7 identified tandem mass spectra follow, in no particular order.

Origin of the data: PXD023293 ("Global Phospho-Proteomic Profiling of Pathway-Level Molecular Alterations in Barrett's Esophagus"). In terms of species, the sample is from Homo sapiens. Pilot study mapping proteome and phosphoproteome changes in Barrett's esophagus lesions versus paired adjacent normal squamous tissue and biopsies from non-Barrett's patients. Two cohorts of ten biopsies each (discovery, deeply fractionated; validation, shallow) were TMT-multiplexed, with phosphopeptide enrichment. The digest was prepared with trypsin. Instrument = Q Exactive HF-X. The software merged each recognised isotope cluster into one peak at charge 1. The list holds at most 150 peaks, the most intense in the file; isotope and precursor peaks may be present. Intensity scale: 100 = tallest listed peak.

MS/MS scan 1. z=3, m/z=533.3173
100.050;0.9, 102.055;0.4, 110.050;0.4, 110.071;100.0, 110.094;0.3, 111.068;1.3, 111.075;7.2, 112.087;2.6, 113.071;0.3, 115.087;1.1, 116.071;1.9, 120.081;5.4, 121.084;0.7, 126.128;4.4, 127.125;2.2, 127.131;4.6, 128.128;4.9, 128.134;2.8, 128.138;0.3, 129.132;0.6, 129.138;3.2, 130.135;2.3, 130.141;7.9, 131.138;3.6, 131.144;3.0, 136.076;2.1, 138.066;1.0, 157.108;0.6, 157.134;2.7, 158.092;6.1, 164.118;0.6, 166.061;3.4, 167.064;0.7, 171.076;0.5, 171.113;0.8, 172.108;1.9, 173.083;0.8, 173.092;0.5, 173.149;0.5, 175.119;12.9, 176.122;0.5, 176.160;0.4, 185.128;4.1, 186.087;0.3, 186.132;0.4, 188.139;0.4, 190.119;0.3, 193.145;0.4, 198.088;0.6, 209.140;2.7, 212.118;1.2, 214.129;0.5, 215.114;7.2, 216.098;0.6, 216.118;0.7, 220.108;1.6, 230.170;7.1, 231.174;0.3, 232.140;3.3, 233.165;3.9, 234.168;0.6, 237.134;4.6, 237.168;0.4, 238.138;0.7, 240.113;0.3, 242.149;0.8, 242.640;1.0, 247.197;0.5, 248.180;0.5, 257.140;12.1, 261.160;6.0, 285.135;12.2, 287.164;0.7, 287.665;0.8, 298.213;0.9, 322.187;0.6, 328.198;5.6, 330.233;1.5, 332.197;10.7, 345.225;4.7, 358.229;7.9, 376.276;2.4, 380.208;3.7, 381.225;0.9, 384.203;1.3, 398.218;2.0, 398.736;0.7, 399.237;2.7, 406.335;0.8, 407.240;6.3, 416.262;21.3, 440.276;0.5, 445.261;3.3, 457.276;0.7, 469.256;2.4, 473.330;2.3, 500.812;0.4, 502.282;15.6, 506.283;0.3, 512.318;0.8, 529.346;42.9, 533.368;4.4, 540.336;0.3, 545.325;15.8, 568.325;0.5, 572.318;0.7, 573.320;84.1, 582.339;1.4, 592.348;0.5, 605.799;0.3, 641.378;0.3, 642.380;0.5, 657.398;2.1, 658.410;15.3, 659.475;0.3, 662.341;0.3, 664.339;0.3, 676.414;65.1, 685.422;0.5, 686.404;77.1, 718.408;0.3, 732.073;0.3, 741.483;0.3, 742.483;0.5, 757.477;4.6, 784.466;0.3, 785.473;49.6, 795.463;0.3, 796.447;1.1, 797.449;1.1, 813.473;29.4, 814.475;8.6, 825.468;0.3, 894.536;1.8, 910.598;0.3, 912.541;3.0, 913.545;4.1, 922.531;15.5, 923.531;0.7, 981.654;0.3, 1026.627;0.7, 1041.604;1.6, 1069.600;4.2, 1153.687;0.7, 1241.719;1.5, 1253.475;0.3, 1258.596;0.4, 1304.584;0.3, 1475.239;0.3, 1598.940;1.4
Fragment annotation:
110.071  imm(H)
111.075  imm(H) isotope
112.087  imm(R-NH3)
120.081  imm(F)
121.084  imm(F) isotope
126.128  reporter
127.125  reporter
127.131  reporter
128.128  reporter
128.134  reporter
128.138  reporter
129.132  reporter
129.138  reporter
130.135  reporter
130.141  reporter
131.138  reporter
131.144  reporter
157.108  y1-H2O
157.134  internal-AI-CO
158.092  y1-NH3
171.113  internal-LG
175.119  y1
176.122  y1 isotope
185.128  internal-AI
186.132  internal-AI isotope
198.088  internal-SGA-H2O
209.140  internal-VH-CO
214.129  y2-H2O
215.114  y2-NH3
216.098  internal-SGA
216.118  y2-NH3 isotope
230.170  intact tag
231.174  intact tag isotope
232.140  y2
233.165  internal-FI-CO
234.168  internal-FI-CO isotope
237.134  internal-VH
238.138  internal-VH isotope
242.149  internal-GAI
257.140  internal-HF-CO
261.160  internal-FI
285.135  internal-HF
298.213  internal-IAL
328.198  y3-NH3
330.233  a1
332.197  internal-FIA
345.225  y3
358.229  b1
384.203  internal-VHF
398.218  internal-HFI
399.237  y4-NH3
407.240  y7^2+
416.262  y4
445.261  b2
469.256  internal-HFIA
502.282  b3
512.318  y5-NH3
529.346  y5
545.325  a4
573.320  b4
658.410  a5
676.414  y6
686.404  b5
757.477  a6
785.473  b6
796.447  y7-NH3
813.473  y7
814.475  y7 isotope
894.536  a7
912.541  y8
922.531  b7
923.531  b7 isotope
1041.604  a8
1069.600  b8
1153.687  y11
ID: (+229.16)-QSGAIVHFIALGR
Match probability: 0.99
Modifications: a TMT 6/10/11-plex tag on the N-terminus
Elemental formula: C70[13C]4H121N20[15N]O18
Precursor mass error: -0.1 ppm
Explained intensity: 92%
Backbone bonds with an ion: 12 of 12
Measured neutral mass: 1596.930 Da
Stretches of unproven order: none

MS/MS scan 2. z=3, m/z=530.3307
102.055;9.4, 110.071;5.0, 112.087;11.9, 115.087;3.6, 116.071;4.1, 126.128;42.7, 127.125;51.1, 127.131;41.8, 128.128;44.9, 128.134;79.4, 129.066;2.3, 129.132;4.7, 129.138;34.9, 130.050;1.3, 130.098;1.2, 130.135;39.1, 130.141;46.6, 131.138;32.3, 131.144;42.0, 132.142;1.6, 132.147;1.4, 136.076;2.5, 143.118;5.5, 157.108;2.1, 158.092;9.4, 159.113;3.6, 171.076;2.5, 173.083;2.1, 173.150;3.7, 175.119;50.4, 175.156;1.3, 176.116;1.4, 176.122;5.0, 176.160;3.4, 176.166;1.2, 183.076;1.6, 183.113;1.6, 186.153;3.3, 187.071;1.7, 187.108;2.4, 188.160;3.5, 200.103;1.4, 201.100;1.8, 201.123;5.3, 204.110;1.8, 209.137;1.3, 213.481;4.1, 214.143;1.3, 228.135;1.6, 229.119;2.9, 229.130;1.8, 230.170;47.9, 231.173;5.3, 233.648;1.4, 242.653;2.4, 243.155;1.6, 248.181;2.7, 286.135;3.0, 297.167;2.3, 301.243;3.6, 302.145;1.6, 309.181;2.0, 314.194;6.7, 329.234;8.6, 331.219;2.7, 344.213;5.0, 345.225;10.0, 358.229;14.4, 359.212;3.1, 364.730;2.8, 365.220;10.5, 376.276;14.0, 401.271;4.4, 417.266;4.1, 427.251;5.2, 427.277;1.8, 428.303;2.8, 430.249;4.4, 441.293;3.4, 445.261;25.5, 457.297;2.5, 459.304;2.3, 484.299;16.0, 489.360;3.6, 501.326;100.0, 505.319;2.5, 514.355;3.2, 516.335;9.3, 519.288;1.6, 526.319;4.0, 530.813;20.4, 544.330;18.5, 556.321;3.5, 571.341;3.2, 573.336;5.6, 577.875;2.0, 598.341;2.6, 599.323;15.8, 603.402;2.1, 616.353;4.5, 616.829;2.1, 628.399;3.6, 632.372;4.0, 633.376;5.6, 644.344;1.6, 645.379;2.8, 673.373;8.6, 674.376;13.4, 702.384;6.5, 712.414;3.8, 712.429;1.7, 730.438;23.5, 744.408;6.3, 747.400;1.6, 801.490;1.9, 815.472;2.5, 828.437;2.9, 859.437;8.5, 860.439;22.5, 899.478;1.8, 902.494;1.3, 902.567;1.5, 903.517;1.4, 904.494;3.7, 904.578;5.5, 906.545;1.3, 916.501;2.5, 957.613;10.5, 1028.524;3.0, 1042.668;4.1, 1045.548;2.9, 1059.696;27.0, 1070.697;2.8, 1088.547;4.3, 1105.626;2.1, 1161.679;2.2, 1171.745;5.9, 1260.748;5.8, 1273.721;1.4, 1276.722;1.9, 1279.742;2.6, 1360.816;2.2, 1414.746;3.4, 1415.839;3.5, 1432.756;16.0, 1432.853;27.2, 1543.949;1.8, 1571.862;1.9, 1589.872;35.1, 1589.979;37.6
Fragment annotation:
112.087  imm(R-NH3)
126.128  reporter
127.125  reporter
127.131  reporter
128.128  reporter
128.134  reporter
129.132  reporter
129.138  reporter
130.135  reporter
130.141  reporter
131.138  reporter
131.144  reporter
132.142  reporter isotope
132.147  reporter isotope
157.108  y1-H2O
158.092  y1-NH3
175.119  y1
176.122  y1 isotope
230.170  intact tag
231.173  intact tag isotope
301.243  a1
302.145  y3-NH3
428.303  b2
519.288  y5
632.372  y6
747.400  y7
957.613  b5
1070.697  b6
1161.679  y9
1171.745  b7
1260.748  y10
ID: (+229.16)-VVGK(+229.16)DLTVSGR
Match probability: 0.90
Modifications: a TMT 6/10/11-plex tag on the N-terminus and a TMT 6/10/11-plex tag on K4
Elemental formula: C64[13C]8H127N17[15N]2O20
Precursor mass error: -0.7 ppm
Explained intensity: 45%
Backbone bonds with an ion: 7 of 10
Measured neutral mass: 1587.970 Da
Stretches of unproven order: G3-K4, V8-G10

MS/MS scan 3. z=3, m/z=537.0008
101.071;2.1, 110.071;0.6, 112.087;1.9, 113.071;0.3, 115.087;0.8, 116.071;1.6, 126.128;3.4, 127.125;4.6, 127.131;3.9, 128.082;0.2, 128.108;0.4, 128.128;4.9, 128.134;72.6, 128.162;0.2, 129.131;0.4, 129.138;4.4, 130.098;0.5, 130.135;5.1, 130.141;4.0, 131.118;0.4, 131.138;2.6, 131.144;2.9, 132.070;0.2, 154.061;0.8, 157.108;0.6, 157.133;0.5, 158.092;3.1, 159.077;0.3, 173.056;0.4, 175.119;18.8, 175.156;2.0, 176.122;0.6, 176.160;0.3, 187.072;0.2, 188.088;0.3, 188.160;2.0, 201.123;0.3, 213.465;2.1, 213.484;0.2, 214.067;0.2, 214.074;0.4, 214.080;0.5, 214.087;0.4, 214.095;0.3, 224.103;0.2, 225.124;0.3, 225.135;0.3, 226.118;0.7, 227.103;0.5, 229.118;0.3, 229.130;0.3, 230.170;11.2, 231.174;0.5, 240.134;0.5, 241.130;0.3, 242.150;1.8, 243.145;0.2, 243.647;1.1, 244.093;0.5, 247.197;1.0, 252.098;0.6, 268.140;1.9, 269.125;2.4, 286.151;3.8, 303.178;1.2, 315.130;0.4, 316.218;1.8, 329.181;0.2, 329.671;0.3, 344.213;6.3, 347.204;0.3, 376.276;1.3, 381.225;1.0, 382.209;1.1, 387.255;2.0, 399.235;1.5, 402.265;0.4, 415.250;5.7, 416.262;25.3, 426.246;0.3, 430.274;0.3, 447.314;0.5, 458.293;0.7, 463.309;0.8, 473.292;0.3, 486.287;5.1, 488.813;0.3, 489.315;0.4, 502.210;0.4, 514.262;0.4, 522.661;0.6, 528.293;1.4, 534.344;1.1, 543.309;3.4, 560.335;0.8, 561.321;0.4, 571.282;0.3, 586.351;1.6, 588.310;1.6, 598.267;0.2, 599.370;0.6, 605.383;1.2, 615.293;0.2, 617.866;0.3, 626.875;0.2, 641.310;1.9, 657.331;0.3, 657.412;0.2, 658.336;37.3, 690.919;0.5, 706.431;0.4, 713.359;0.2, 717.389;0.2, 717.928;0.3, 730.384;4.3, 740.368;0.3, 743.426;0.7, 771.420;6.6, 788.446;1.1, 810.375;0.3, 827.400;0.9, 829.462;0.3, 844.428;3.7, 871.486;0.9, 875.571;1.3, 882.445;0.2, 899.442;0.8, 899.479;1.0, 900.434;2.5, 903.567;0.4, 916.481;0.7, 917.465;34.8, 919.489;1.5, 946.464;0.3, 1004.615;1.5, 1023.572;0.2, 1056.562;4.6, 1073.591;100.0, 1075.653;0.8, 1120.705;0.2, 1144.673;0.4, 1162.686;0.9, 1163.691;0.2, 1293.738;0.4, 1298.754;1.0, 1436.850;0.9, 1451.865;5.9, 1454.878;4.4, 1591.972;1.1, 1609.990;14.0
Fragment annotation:
126.128  reporter
127.125  reporter
127.131  reporter
128.128  reporter
128.134  reporter
129.131  reporter
129.138  reporter
130.135  reporter
130.141  reporter
131.138  reporter
131.144  reporter
230.170  intact tag
231.174  intact tag isotope
376.276  y1
447.314  y2
534.344  y3
605.383  y4
706.431  y5
875.571  a4
903.567  b4
1004.615  b5
1075.653  b6
1144.673  b7-H2O
1162.686  b7
1163.691  b7 isotope
ID: (+229.16)-K(+229.16)TNTTASAK(+229.16)
Match probability: 0.90
Modifications: a TMT 6/10/11-plex tag on the N-terminus, a TMT 6/10/11-plex tag on K1 and a TMT 6/10/11-plex tag on K9
Elemental formula: C61[13C]12H128N15[15N]3O21
Precursor mass error: -0.6 ppm
Explained intensity: 26%
Backbone bonds with an ion: 5 of 8
Measured neutral mass: 1607.981 Da
Stretches of unproven order: K1-T4

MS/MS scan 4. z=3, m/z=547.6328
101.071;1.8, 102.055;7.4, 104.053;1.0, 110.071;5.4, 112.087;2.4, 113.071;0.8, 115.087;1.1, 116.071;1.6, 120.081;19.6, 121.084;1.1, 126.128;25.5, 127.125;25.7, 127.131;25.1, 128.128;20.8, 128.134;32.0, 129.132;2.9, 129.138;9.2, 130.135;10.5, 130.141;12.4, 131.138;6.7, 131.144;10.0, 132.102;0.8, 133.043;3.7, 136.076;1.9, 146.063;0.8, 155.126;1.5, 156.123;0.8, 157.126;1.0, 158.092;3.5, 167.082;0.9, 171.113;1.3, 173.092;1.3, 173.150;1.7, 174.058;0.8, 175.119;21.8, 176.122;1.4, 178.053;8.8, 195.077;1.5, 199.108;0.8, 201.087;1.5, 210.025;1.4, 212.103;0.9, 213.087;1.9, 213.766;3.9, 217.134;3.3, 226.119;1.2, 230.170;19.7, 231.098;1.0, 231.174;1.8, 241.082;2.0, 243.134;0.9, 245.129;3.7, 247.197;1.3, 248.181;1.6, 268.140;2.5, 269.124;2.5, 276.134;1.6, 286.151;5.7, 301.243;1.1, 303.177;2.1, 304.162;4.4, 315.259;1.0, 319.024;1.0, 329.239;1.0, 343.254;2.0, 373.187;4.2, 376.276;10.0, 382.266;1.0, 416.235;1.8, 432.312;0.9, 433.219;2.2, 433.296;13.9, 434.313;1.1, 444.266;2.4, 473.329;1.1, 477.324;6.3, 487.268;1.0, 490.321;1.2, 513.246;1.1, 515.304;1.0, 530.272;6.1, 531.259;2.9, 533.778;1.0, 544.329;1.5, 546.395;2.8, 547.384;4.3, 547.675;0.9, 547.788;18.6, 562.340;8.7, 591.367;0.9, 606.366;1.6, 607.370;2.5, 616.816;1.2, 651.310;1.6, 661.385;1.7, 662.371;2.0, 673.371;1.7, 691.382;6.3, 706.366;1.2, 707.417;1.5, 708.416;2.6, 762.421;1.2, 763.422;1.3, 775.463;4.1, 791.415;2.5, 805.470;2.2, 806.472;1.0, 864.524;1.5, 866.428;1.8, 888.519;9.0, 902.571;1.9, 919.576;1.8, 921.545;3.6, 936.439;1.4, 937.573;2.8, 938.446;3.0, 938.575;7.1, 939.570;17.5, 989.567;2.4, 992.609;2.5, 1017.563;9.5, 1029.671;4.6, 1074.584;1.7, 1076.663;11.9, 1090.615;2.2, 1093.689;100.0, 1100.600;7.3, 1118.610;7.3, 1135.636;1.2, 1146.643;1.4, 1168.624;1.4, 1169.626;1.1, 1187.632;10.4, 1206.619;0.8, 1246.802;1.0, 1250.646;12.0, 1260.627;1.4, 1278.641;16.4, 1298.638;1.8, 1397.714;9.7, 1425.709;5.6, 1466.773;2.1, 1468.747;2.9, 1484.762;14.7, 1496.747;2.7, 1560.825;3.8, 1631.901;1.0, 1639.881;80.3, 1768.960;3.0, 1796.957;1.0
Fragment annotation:
102.055  imm(E)
112.087  imm(R-NH3)
120.081  imm(F)
121.084  imm(F) isotope
126.128  reporter
127.125  reporter
127.131  reporter
128.128  reporter
128.134  reporter
129.132  reporter
129.138  reporter
130.135  reporter
130.141  reporter
131.138  reporter
131.144  reporter
133.043  imm(C(cam))
158.092  y1-NH3
175.119  y1
176.122  y1 isotope
230.170  intact tag
231.174  intact tag isotope
286.151  y2-H2O
304.162  y2
315.259  a1
343.254  b1
487.268  y6-H2O^2+
490.321  b2
775.463  y4
866.428  b5
1298.638  y8
1466.773  b8
ID: (+229.16)-LFC(+57.02)TDK(+229.16)NER
Match probability: 0.90
Modifications: a TMT 6/10/11-plex tag on the N-terminus, carbamidomethylation on C3 and a TMT 6/10/11-plex tag on K6
Elemental formula: C65[13C]8H119N17[15N]2O21S
Precursor mass error: +0.5 ppm
Explained intensity: 34%
Backbone bonds with an ion: 5 of 8
Measured neutral mass: 1639.877 Da
Stretches of unproven order: C3-D5, K6-N7

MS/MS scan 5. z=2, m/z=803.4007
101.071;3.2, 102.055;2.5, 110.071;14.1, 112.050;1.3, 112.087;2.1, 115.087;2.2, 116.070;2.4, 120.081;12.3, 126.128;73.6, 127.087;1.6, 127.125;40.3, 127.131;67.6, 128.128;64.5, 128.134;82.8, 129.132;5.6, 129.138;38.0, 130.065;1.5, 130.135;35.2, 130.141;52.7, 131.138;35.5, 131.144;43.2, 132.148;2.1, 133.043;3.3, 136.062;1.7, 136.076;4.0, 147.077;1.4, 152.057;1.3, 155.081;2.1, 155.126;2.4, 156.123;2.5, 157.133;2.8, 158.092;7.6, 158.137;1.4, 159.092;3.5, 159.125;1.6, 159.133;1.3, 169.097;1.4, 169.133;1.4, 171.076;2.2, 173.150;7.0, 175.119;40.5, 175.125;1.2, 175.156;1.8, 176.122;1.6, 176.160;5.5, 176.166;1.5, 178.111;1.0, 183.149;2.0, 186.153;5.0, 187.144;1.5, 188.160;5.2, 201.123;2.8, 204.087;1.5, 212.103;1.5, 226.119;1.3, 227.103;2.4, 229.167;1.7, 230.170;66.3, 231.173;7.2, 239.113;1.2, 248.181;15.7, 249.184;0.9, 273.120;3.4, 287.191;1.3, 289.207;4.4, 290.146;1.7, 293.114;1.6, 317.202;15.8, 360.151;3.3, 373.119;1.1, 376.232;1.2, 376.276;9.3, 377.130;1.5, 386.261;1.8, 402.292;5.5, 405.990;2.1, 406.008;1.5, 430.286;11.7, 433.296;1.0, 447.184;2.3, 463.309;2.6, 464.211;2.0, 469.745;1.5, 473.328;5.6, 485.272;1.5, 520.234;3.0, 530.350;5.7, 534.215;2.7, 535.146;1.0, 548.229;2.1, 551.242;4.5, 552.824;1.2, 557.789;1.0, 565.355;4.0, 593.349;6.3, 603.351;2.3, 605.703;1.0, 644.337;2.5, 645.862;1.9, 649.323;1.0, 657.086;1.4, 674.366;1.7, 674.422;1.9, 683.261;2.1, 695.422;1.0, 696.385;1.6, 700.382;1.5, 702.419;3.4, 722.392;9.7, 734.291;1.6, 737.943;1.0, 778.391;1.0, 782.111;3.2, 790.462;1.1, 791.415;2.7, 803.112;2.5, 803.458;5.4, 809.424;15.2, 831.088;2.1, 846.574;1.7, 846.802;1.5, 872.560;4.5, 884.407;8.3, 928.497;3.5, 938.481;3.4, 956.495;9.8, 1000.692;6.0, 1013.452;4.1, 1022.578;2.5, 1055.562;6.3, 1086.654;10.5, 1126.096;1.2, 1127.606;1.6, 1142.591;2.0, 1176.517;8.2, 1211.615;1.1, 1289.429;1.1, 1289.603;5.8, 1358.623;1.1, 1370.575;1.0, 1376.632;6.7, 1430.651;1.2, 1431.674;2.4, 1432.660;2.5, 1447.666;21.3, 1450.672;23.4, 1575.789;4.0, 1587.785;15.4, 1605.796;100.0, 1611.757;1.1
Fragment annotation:
102.055  imm(E)
112.087  imm(R-NH3)
120.081  imm(F)
126.128  reporter
127.125  reporter
127.131  reporter
128.128  reporter
128.134  reporter
129.132  reporter
129.138  reporter
130.135  reporter
130.141  reporter
131.138  reporter
131.144  reporter
132.148  reporter isotope
136.076  imm(Y)
158.092  y1-NH3
175.119  y1
176.122  y1 isotope
230.170  intact tag
231.173  intact tag isotope
273.120  y2-NH3
289.207  a1
290.146  y2
317.202  b1
360.151  y3-NH3
377.130  internal-SSSD
402.292  a2
430.286  b2
447.184  y4-NH3
464.211  y4
534.215  y5-NH3
551.242  y5
565.355  a3
593.349  b3
722.392  b4
791.415  b5-H2O
809.424  b5
884.407  y8
928.497  a6
938.481  b6-H2O
956.495  b6
1013.452  y9
1055.562  b7
1142.591  b8
1176.517  y10
1211.615  b9-H2O
1289.603  y11
1431.674  b11
1605.796  precursor
ID: (+229.16)-SLYESFVSSSDR
Match probability: 0.99
Modifications: a TMT 6/10/11-plex tag on the N-terminus
Elemental formula: C67[13C]4H109N16[15N]O25
Precursor mass error: -1.0 ppm
Explained intensity: 75%
Backbone bonds with an ion: 10 of 11
Measured neutral mass: 1604.787 Da
Stretches of unproven order: none

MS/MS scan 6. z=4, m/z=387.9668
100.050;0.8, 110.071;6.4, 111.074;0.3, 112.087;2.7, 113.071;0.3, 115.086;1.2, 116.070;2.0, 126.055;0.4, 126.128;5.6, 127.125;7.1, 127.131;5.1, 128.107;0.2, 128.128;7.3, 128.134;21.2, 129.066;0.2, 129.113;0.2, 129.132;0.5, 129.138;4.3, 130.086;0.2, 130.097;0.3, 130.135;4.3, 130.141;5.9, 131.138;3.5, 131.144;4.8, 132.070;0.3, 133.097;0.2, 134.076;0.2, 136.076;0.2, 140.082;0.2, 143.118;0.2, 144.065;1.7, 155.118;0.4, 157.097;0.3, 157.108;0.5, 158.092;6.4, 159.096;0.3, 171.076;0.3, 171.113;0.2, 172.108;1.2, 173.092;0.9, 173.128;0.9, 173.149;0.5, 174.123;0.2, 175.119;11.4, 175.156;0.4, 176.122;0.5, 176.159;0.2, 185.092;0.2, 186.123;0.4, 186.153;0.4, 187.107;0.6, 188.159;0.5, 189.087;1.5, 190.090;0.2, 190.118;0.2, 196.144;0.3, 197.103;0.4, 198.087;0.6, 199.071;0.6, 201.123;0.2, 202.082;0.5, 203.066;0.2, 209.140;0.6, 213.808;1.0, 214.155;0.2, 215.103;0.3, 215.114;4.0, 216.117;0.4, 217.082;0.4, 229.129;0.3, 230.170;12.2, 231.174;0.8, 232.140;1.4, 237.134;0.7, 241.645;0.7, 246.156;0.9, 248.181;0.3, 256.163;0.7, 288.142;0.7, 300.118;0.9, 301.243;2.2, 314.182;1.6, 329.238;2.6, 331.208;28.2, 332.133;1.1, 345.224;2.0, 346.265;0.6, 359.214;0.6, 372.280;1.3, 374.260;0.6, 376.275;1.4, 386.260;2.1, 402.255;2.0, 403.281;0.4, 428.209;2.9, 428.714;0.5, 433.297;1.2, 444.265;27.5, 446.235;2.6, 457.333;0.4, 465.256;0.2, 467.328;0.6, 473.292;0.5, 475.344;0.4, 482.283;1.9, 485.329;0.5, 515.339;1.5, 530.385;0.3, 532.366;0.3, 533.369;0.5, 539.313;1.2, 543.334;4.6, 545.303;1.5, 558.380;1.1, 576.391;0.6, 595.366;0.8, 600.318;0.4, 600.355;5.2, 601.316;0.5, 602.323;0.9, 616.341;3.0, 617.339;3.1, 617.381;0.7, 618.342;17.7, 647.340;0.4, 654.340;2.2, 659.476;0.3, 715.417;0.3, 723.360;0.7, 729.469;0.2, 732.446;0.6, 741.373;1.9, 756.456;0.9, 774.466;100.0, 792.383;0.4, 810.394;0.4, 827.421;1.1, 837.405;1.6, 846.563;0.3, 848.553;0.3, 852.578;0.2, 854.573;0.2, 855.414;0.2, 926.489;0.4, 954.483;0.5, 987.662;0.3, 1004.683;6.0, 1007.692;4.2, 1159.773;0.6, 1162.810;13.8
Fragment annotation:
110.071  imm(H)
111.074  imm(H) isotope
112.087  imm(R-NH3)
126.128  reporter
127.125  reporter
127.131  reporter
128.128  reporter
128.134  reporter
129.113  imm(R)
129.132  reporter
129.138  reporter
130.135  reporter
130.141  reporter
131.138  reporter
131.144  reporter
157.108  y1-H2O
158.092  y1-NH3
159.096  y1-NH3 isotope
175.119  y1
176.122  y1 isotope
229.129  y2-NH3
230.170  intact tag
231.174  intact tag isotope
241.645  y4^2+
246.156  y2
345.224  y3
374.260  a2
402.255  b2
428.209  b6^2+
428.714  b6^2+ isotope
465.256  y4-NH3
482.283  y4
539.313  b3
595.366  y5
654.340  b4
723.360  b5-H2O
741.373  b5
827.421  a6
837.405  b6-H2O
855.414  b6
926.489  a7
954.483  b7
ID: (+229.16)-TAHDSNVLHVAR
Match probability: 0.90
Modifications: a TMT 6/10/11-plex tag on the N-terminus
Elemental formula: C63[13C]4H110N21[15N]O20
Precursor mass error: +0.6 ppm
Explained intensity: 32%
Backbone bonds with an ion: 10 of 11
Measured neutral mass: 1547.838 Da
Stretches of unproven order: T1-A2

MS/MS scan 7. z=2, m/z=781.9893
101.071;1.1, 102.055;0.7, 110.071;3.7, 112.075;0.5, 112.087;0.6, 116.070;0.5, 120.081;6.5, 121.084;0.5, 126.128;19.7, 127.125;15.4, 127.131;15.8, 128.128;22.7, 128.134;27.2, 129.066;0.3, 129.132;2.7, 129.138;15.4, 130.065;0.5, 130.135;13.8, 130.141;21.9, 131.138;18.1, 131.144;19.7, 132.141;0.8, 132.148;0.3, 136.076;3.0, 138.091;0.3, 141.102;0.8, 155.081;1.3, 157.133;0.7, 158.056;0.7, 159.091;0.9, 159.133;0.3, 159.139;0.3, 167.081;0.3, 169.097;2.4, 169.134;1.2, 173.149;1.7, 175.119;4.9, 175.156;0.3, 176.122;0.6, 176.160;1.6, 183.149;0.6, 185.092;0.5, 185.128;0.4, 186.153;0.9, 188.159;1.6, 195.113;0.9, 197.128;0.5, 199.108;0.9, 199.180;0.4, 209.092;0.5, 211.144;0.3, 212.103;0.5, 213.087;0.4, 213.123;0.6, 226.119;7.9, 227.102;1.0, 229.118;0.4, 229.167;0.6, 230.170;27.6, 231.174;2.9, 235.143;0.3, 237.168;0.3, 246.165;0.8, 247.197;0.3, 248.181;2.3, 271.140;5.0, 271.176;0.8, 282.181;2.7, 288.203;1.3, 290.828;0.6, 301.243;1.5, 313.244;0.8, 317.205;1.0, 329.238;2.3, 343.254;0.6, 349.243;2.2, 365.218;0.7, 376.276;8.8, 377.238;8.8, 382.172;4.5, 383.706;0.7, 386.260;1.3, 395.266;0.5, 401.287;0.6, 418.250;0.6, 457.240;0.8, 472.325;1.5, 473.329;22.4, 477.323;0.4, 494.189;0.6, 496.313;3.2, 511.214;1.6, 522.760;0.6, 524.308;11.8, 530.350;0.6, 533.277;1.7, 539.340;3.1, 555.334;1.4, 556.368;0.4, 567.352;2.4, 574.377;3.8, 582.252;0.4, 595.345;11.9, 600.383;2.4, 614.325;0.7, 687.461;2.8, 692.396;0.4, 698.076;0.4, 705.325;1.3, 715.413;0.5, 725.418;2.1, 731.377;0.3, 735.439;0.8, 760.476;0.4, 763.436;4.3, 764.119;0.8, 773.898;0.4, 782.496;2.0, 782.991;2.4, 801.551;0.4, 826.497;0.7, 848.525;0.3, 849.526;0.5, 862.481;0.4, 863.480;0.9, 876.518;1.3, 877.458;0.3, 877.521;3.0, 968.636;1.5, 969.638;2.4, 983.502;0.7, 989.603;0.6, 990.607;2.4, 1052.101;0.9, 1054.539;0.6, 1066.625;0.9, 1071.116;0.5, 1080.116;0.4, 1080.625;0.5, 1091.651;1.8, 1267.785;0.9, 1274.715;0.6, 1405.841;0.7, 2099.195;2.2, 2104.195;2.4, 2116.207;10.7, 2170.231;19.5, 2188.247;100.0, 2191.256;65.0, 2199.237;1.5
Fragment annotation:
120.081  imm(F)
121.084  imm(F) isotope
126.128  reporter
127.125  reporter
127.131  reporter
128.128  reporter
128.134  reporter
129.132  reporter
129.138  reporter
130.135  reporter
130.141  reporter
131.138  reporter
131.144  reporter
132.141  reporter isotope
132.148  reporter isotope
230.170  intact tag
231.174  intact tag isotope
282.181  internal-PAI
349.243  a1
376.276  y1
377.238  b1
395.266  internal-PAIL
473.329  y2
496.313  a2
524.308  b2
556.368  y3-H2O
567.352  a3
574.377  y3
595.345  b3
687.461  y4
692.396  b4
735.439  a5
763.436  b5
848.525  a6
876.518  b6
968.636  y7
989.603  b7
ID: (+229.16)-FFAPAILTPK(+229.16)
Match probability: 0.99
Modifications: a TMT 6/10/11-plex tag on the N-terminus and a TMT 6/10/11-plex tag on K10
Elemental formula: C72[13C]8H125N13[15N]2O16
Precursor mass error: +0.2 ppm
Explained intensity: 50%
Backbone bonds with an ion: 9 of 9
Measured neutral mass: 1561.964 Da
Stretches of unproven order: none